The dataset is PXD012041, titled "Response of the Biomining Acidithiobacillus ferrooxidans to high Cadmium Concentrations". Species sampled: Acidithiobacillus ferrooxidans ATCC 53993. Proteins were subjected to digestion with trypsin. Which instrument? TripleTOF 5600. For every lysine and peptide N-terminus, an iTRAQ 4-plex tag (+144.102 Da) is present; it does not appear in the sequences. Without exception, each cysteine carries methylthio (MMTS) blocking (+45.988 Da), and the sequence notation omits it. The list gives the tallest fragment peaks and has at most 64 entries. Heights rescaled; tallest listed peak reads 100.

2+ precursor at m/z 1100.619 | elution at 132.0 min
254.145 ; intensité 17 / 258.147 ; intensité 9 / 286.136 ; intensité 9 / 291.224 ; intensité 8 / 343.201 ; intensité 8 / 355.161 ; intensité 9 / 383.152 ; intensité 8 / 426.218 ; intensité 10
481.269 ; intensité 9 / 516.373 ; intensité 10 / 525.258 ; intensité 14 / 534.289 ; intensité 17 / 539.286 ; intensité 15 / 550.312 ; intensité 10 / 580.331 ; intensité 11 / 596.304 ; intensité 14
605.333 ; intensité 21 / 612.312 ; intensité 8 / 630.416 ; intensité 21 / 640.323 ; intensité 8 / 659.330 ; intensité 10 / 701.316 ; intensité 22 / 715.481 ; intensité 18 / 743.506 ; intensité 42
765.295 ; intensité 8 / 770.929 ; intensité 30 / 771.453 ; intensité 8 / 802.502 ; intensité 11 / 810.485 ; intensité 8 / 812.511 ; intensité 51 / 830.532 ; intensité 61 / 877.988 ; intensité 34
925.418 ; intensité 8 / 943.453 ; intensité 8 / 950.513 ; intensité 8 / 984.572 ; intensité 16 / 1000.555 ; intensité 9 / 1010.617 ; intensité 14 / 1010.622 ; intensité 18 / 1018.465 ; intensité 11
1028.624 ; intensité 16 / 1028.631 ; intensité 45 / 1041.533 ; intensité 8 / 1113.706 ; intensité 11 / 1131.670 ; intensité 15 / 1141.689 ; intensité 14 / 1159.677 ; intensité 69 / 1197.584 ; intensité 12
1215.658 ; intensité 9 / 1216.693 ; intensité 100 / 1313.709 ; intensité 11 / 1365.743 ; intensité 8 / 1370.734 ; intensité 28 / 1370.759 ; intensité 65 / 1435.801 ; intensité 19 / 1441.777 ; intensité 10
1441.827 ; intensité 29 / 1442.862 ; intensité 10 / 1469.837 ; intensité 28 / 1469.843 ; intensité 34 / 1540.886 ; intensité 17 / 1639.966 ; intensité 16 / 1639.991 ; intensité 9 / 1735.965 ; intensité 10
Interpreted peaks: b2 +KV (516.373) | b3 +N (630.416) | b4 +L (743.506) | b5 +S (830.532) | b7 +PT (1028.631) | b8 +M (1159.677) | b9 +G (1216.693) | b11 +PG (1370.759) | b12 +V (1469.837) | b13 +A (1540.886) | b15^2 +VD (877.988) | b5-18 (812.511) | b7-18 (1010.622) | a8 (1131.670)
Candidates:
1. KVNLSPTMGPGVAVDLSGLG, high, 98%
PTMs: only the fixed ones
Calculated mass: 2199.2177 Da
Share of listed intensity explained: 47%
Bond coverage: 11 of 19
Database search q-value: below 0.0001
Source protein: Large ribosomal subunit protein uL1 (rplA, B5ELW9)
Residues: 211-230
Measured neutral mass: 2199.223 Da
Order not shown by the fragments: K1-V2, P6-T7, P10-G11, V14-D15, L16-G20